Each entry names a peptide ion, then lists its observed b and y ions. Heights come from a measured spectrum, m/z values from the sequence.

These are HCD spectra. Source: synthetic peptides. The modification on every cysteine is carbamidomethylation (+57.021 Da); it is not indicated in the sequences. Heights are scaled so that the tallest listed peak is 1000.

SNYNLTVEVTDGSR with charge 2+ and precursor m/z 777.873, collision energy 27
(202.082 392) = b2
(319.172 204) = y3
(365.146 139) = b3
(479.188 153) = b4
(535.247 135) = y5
(592.273 160) = b5
(634.315 200) = y6
(693.320 85) = b6
(763.358 539) = y7
(862.427 649) = y8
(963.474 1000) = y9
(1076.558 215) = y10
(1190.601 344) = y11

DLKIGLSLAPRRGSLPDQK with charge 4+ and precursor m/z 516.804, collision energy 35
(147.113 1000) = y1
(229.118 187) = b2
(244.129 79) = y4 2+
(275.171 315) = y2
(357.213 67) = b3
(456.282 29) = b9 2+
(470.297 94) = b4
(513.298 136) = y14 3+
(527.319 68) = b5
(532.306 302) = y15 3+
(559.005 119) = b16 3+
(570.000 485) = y16 3+
(577.325 34) = y10 2+
(597.348 386) = b17 3+
(612.699 228) = y17 3+
(640.034 109) = b18 3+
(669.386 73) = y12 2+
(689.420 35) = b13 2+
(712.902 44) = y13 2+
(797.955 224) = y15 2+
(854.497 77) = y16 2+

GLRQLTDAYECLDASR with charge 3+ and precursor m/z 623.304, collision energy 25
(175.119 35) = y1
(262.151 99) = y2
(333.188 224) = y3
(361.169 200) = y6 2+
(392.719 81) = b7 2+
(425.690 92) = y7 2+
(428.238 294) = b8 2+
(448.215 604) = y4
(507.221 187) = y8 2+
(509.769 217) = b9 2+
(542.740 21) = y9 2+
(561.299 508) = y5
(568.357 109) = b5
(574.291 177) = b10 2+
(654.306 84) = b11 2+
(669.404 116) = b6
(721.330 1000) = y6
(784.431 298) = b7
(850.372 738) = y7
(855.468 791) = b8
(1013.436 227) = y8
(1018.532 363) = b9
(1147.574 207) = b10
(1199.500 34) = y10
(1307.605 34) = b11

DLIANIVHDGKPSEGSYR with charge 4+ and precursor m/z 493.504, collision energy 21
(229.118 194) = b2
(342.202 46) = b3
(398.185 46) = y7 2+
(444.549 20) = y12 3+
(490.743 21) = y9 2+
(520.258 73) = y14 3+
(543.938 698) = y15 3+
(581.632 1000) = y16 3+
(616.786 57) = y11 2+
(666.321 44) = y12 2+
(779.884 21) = y14 2+
(815.403 28) = y15 2+

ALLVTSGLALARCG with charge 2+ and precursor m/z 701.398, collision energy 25
(185.128 322) = b2
(236.070 208) = y2
(298.213 839) = b3
(392.171 281) = y3
(397.281 328) = b4
(452.737 7) = y9 2+
(463.208 384) = y4
(498.329 154) = b5
(503.261 39) = y10 2+
(552.795 61) = y11 2+
(576.292 355) = y5
(583.866 58) = b12 2+
(585.361 67) = b6
(609.337 106) = y12 2+
(642.382 96) = b7
(647.329 466) = y6
(663.882 26) = b13 2+
(665.879 6) = y13 2+
(755.466 131) = b8
(760.413 151) = y7
(817.435 444) = y8
(826.503 129) = b9
(904.467 496) = y9
(939.587 72) = b10
(1005.515 1000) = y10
(1010.624 52) = b11
(1104.583 333) = y11
(1166.726 145) = b12
(1217.667 100) = y12

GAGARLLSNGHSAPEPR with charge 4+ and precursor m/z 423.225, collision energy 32
(129.066 248) = b2
(175.119 158) = y1
(186.087 11) = b3
(249.637 51) = y4 2+
(272.172 1000) = y2
(397.201 60) = y7 2+
(401.214 31) = y3
(413.226 28) = b5
(425.712 13) = y8 2+
(482.733 9) = y9 2+
(498.267 503) = y4
(502.271 64) = y14 3+
(521.278 373) = y15 3+
(569.304 255) = y5
(639.333 16) = y12 2+
(656.336 582) = y6
(793.395 27) = y7
(840.469 26) = b9

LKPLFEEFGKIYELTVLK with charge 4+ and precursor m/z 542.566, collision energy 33
(147.113 563) = y1
(230.660 77) = y4 2+
(242.186 662) = b2
(260.197 788) = y2
(300.199 63) = b5 2+
(339.239 98) = b3
(359.265 293) = y3
(452.323 94) = b4
(460.313 761) = y4
(553.845 179) = y9 2+
(573.397 435) = y5
(582.355 812) = y10 2+
(595.334 67) = b10 2+
(599.392 156) = b5
(636.689 66) = b16 3+
(642.692 241) = y16 3+
(651.876 80) = b11 2+
(655.890 986) = y11 2+
(685.391 243) = y17 3+
(702.440 455) = y6
(720.411 751) = y12 2+
(728.434 147) = b6
(784.932 313) = y13 2+
(797.929 69) = b13 2+
(857.477 143) = b7
(858.466 416) = y14 2+
(865.503 1000) = y7
(915.008 143) = y15 2+
(978.587 500) = y8
(1061.567 104) = b9

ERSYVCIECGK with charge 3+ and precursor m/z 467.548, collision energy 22
(147.113 20) = y1
(204.134 47) = y2
(247.107 15) = y4 2+
(268.627 32) = b4 2+
(286.151 13) = b2
(303.649 132) = y5 2+
(318.161 86) = b5 2+
(364.165 199) = y3
(373.183 22) = b3
(383.665 488) = y6 2+
(398.176 244) = b6 2+
(433.199 58) = y7 2+
(454.718 39) = b7 2+
(493.208 852) = y4
(519.240 29) = b8 2+
(536.246 913) = b4
(599.255 4) = b9 2+
(606.292 1000) = y5
(635.315 863) = b5
(766.322 742) = y6
(795.345 281) = b6
(865.391 17) = y7
(908.429 25) = b7
(1037.472 5) = b8